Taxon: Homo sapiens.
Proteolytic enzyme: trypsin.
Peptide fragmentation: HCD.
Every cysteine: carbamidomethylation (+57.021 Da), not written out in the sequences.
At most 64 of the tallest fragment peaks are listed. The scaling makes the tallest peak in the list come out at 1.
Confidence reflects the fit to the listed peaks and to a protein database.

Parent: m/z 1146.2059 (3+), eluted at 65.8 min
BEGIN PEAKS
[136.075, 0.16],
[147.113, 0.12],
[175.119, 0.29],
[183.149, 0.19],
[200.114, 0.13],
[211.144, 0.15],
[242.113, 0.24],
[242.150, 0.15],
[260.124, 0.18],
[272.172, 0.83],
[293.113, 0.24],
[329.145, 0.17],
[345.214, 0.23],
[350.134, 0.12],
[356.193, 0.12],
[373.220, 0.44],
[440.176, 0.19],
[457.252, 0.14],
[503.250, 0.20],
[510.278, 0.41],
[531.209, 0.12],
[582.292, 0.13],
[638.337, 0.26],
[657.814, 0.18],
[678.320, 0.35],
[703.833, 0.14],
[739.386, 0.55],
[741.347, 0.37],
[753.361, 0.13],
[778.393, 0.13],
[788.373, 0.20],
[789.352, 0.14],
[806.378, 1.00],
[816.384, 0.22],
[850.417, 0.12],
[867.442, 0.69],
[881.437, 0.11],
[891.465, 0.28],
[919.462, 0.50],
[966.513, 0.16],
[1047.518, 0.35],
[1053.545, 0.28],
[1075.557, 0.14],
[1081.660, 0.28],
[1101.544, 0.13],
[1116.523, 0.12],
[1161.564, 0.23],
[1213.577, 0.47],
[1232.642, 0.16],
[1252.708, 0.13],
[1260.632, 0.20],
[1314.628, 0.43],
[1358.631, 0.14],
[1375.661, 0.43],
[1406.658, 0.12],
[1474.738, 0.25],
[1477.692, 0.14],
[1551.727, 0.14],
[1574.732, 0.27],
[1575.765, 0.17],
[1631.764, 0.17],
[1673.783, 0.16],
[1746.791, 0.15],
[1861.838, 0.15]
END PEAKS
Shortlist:
  [Carbamyl]-RDYSLQIQNVDVTDDGPYTCSVQTQHTPR	0.99
Modifications: carbamylation on the N-terminus | Elemental formula: C143H222N44O53S | Theoretical neutral mass: 3435.5750 Da | Mass error: +6.1 ppm | Intensity explained: 72% | Backbone bonds with an ion: 25 of 28 | From protein: Neuronal growth regulator 1 (NEGR1, Q7Z3B1) | Measured neutral mass: 3435.596 Da | Order not shown by the fragments: D2-L5
Identified fragments: y1 = 175.119; y2 = 272.172; y3 = 373.220; y4 = 510.278; y5 = 638.337; y6 = 739.386; y7 = 867.442; y8 = 966.513; y9 = 1053.545; y10 = 1213.577; y11 = 1314.628; y11++ = 657.814; y12 = 1477.692; y13 = 1574.732; y14 = 1631.764; y14++ = 816.384; y15 = 1746.791; b1 = 200.114; b5 = 678.320; b6 = 806.378; b7 = 919.462; b8 = 1047.518; b9 = 1161.564; b10 = 1260.632; b11 = 1375.661; b12 = 1474.738; b13 = 1575.765; y3-NH3 = 356.193; y7-NH3 = 850.417; b6-H2O = 788.373; b6-NH3 = 789.352; b11-NH3 = 1358.631; b14-NH3 = 1673.783; a7 = 891.465; a10 = 1232.642; internal LQ = 242.150; internal NVD = 329.145; imm(Y) = 136.075